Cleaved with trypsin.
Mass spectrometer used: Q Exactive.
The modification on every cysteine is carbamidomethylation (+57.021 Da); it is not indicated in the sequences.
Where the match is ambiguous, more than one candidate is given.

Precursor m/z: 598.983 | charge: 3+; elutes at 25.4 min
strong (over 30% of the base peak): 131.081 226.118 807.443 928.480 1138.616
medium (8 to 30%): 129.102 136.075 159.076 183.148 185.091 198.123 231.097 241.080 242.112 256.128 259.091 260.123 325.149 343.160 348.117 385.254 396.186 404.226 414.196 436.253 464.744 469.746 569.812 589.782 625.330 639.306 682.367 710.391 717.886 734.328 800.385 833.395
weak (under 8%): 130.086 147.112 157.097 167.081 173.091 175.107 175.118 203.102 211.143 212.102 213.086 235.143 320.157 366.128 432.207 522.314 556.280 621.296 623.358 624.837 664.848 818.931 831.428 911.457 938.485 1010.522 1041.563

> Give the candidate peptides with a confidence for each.
SATTAPQPLPSTNRPEK
Est. probability: 0.99
Other possibilities: nothing close

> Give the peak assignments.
{"928.480": "y8", "1138.616": "y10", "226.118": "internal-PQ", "131.081": "a2", "464.744": "y8++", "682.367": "y12++", "159.076": "b2", "185.091": "internal-PS", "569.812": "y10++", "639.306": "b7-H2O", "183.148": "internal-PL-CO", "198.123": "internal-PQ-CO", "414.196": "b5-H2O", "717.886": "y13++", "436.253": "internal-PQPL", "343.160": "b4-H2O", "242.112": "b3-H2O", "260.123": "b3", "129.102": "y1-H2O", "831.428": "y7", "211.143": "internal-PL", "130.086": "y1-NH3", "147.112": "y1", "175.107": "internal-TT-CO", "203.102": "internal-TT", "157.097": "internal-PS-CO", "1041.563": "y9", "167.081": "internal-PS-H2O", "818.931": "y15++", "173.091": "internal-AT", "624.837": "y11-H2O++", "432.207": "b5", "911.457": "y8-NH3", "556.280": "internal-PSTNR"}

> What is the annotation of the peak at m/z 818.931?
m/z 818.931 = y15++; the last 15 residues (TTAPQPLPSTNRPEK), charge 2+.

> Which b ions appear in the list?
b2, b3 and b5.

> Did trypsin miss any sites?
Count: 0.

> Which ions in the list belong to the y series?
y1, y7, y8, y9, y10, y12, y13 and y15.